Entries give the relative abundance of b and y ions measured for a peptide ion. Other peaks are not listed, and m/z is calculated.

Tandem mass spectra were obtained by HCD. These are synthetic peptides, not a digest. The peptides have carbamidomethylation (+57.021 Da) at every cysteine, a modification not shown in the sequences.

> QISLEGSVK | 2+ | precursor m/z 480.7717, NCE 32
147.113 -- 220 [y1]
242.150 -- 60 [b2]
246.181 -- 90 [y2]
316.684 -- 30 [y6^2+]
333.213 -- 50 [y3]
360.200 -- 30 [y7^2+]
390.235 -- 350 [y4]
519.277 -- 579 [y5]
632.361 -- 200 [y6]
719.393 -- 999 [y7]
814.430 -- 10 [b8]
832.477 -- 60 [y8]

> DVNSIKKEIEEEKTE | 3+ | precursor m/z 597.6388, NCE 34
148.060 -- 649 [y1]
215.103 -- 999 [b2]
249.108 -- 779 [y2]
329.146 -- 320 [b3]
377.203 -- 539 [y3]
416.178 -- 210 [b4]
439.211 -- 20 [y7^2+]
457.751 -- 110 [b8^2+]
506.246 -- 300 [y4]
514.293 -- 70 [b9^2+]
529.262 -- 30 [b5]
567.780 -- 90 [y9^2+]
578.814 -- 30 [b10^2+]
631.827 -- 300 [y10^2+]
635.288 -- 300 [y5]
643.335 -- 30 [b11^2+]
657.357 -- 20 [b6]
688.369 -- 180 [y11^2+]
707.857 -- 60 [b12^2+]
731.885 -- 310 [y12^2+]
764.331 -- 340 [y6]
771.904 -- 140 [b13^2+]
788.907 -- 589 [y13^2+]
822.428 -- 60 [b14^2+]
877.415 -- 130 [y7]
914.494 -- 100 [b8]
1006.458 -- 90 [y8]
1027.578 -- 20 [b9]
1134.552 -- 130 [y9]
1262.647 -- 30 [y10]

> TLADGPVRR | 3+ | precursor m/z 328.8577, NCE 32
175.119 -- 190 [y1]
215.139 -- 40 [b2]
264.174 -- 50 [y4^2+]
292.685 -- 999 [y5^2+]
331.220 -- 10 [y2]
350.198 -- 30 [y6^2+]
385.717 -- 210 [y7^2+]
430.288 -- 10 [y3]
442.259 -- 30 [y8^2+]
584.363 -- 30 [y5]
699.390 -- 10 [y6]

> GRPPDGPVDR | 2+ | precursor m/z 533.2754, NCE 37
175.119 -- 539 [y1]
214.130 -- 500 [b2]
290.146 -- 20 [y2]
290.646 -- 10 [b6^2+]
339.172 -- 60 [b7^2+]
378.188 -- 130 [y7^2+]
426.714 -- 519 [y8^2+]
486.267 -- 30 [y4]
504.765 -- 20 [y9^2+]
523.262 -- 589 [b5]
543.289 -- 999 [y5]
580.284 -- 130 [b6]
658.315 -- 100 [y6]
755.368 -- 160 [y7]
776.405 -- 50 [b8]
852.421 -- 629 [y8]
891.432 -- 270 [b9]

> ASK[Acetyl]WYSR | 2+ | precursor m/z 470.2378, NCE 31
159.076 -- 60 [b2]
175.119 -- 80 [y1]
262.151 -- 130 [y2]
391.203 -- 140 [y5^2+]
425.214 -- 430 [y3]
434.719 -- 40 [y6^2+]
515.261 -- 10 [b4]
611.294 -- 999 [y4]
781.399 -- 280 [y5]
868.431 -- 90 [y6]

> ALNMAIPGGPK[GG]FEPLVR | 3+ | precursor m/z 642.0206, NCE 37
175.119 -- 180 [y1]
185.128 -- 240 [b2]
274.187 -- 30 [y2]
299.171 -- 240 [b3]
387.271 -- 20 [y3]
430.212 -- 60 [b4]
484.324 -- 509 [y4]
501.249 -- 50 [b5]
501.790 -- 20 [y7^2+]
550.317 -- 509 [y8^2+]
578.827 -- 200 [y9^2+]
607.338 -- 100 [y10^2+]
613.367 -- 210 [y5]
655.864 -- 999 [y11^2+]
712.406 -- 20 [y12^2+]
760.435 -- 430 [y6]
1002.573 -- 80 [y7]
1099.626 -- 80 [y8]
1156.647 -- 90 [y9]
1213.669 -- 180 [y10]
1310.722 -- 529 [y11]
1423.806 -- 20 [y12]
1494.843 -- 10 [y13]

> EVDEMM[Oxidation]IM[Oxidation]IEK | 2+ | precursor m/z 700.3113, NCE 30
147.113 -- 519 [y1]
229.118 -- 350 [b2]
276.155 -- 380 [y2]
344.145 -- 100 [b3]
389.239 -- 410 [y3]
398.701 -- 50 [y6^2+]
464.221 -- 250 [y7^2+]
473.188 -- 100 [b4]
536.275 -- 759 [y4]
649.359 -- 619 [y5]
796.394 -- 799 [y6]
927.435 -- 879 [y7]
1056.477 -- 320 [y8]
1171.504 -- 999 [y9]

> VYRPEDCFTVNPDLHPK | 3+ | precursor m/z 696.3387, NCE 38
147.113 -- 110 [y1]
244.166 -- 589 [y2]
263.139 -- 20 [b2]
353.698 -- 150 [y6^2+]
381.224 -- 210 [y3]
419.240 -- 260 [b3]
460.700 -- 90 [b7^2+]
494.309 -- 210 [y4]
534.234 -- 20 [b8^2+]
584.758 -- 100 [b9^2+]
609.336 -- 120 [y5]
645.336 -- 120 [b5]
706.388 -- 509 [y6]
760.362 -- 999 [b6]
820.431 -- 260 [y7]
919.500 -- 170 [y8]
920.393 -- 529 [b7]
1020.547 -- 60 [y9]
1067.462 -- 160 [b8]
1168.509 -- 170 [b9]
1267.578 -- 30 [b10]

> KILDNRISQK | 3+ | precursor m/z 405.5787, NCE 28
147.113 -- 210 [y1]
242.186 -- 40 [b2]
275.171 -- 20 [y2]
355.270 -- 10 [b3]
362.203 -- 120 [y3]
370.724 -- 40 [b6^2+]
373.219 -- 999 [y6^2+]
427.266 -- 20 [b7^2+]
430.733 -- 130 [y7^2+]
470.297 -- 120 [b4]
470.782 -- 60 [b8^2+]
475.287 -- 30 [y4]
487.275 -- 939 [y8^2+]
534.812 -- 50 [b9^2+]
543.817 -- 719 [y9^2+]
745.432 -- 40 [y6]
860.458 -- 110 [y7]
973.543 -- 50 [y8]

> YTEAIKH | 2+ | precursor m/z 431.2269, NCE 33
156.077 -- 999 [y1]
265.118 -- 100 [b2]
284.172 -- 220 [y2]
349.695 -- 60 [y6^2+]
394.161 -- 40 [b3]
397.256 -- 50 [y3]
465.198 -- 30 [b4]
468.293 -- 130 [y4]
597.336 -- 190 [y5]
698.383 -- 180 [y6]

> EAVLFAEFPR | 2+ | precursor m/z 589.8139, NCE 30
175.119 -- 20 [y1]
201.087 -- 410 [b2]
272.172 -- 80 [y2]
300.155 -- 310 [b3]
383.698 -- 30 [y6^2+]
413.239 -- 40 [b4]
419.240 -- 170 [y3]
440.240 -- 20 [y7^2+]
548.283 -- 190 [y4]
619.320 -- 619 [y5]
766.388 -- 999 [y6]
879.472 -- 589 [y7]
978.541 -- 140 [y8]

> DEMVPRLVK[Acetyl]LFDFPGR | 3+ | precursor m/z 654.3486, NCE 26
245.077 -- 380 [b2]
329.193 -- 50 [y3]
369.682 -- 20 [y6^2+]
376.117 -- 290 [b3]
475.186 -- 80 [b4]
476.262 -- 190 [y4]
511.277 -- 10 [y8^2+]
555.802 -- 50 [b9^2+]
591.289 -- 160 [y5]
612.344 -- 20 [b10^2+]
695.404 -- 10 [y11^2+]
738.357 -- 190 [y6]
743.930 -- 999 [y12^2+]
793.464 -- 250 [y13^2+]
841.424 -- 20 [b7]
851.441 -- 100 [y7]
858.985 -- 370 [y14^2+]
940.492 -- 40 [b8]
1021.547 -- 20 [y8]
1110.598 -- 50 [b9]
1223.682 -- 30 [b10]

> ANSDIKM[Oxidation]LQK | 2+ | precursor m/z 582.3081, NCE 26
147.113 -- 714 [y1]
186.087 -- 571 [b2]
273.119 -- 250 [b3]
275.171 -- 178 [y2]
388.146 -- 428 [b4]
388.255 -- 143 [y3]
388.739 -- 71 [y6^2+]
446.252 -- 71 [y7^2+]
489.768 -- 999 [y8^2+]
501.230 -- 214 [b5]
509.255 -- 36 [b9^2+]
535.291 -- 321 [y4]
546.790 -- 749 [y9^2+]
663.386 -- 571 [y5]
776.470 -- 357 [y6]
889.445 -- 285 [b8]
891.497 -- 285 [y7]
978.529 -- 749 [y8]
1017.503 -- 392 [b9]

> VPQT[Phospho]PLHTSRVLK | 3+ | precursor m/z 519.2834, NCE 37
147.113 -- 220 [y1]
197.128 -- 130 [b2]
260.197 -- 100 [y2]
352.227 -- 40 [y6^2+]
359.265 -- 50 [y3]
420.756 -- 539 [y7^2+]
477.298 -- 40 [y8^2+]
515.366 -- 40 [y4]
525.825 -- 549 [y9^2+]
599.292 -- 50 [b10^2+]
602.398 -- 320 [y5]
703.446 -- 999 [y6]
728.887 -- 120 [y12^2+]
840.505 -- 569 [y7]
953.589 -- 90 [y8]
1050.642 -- 450 [y9]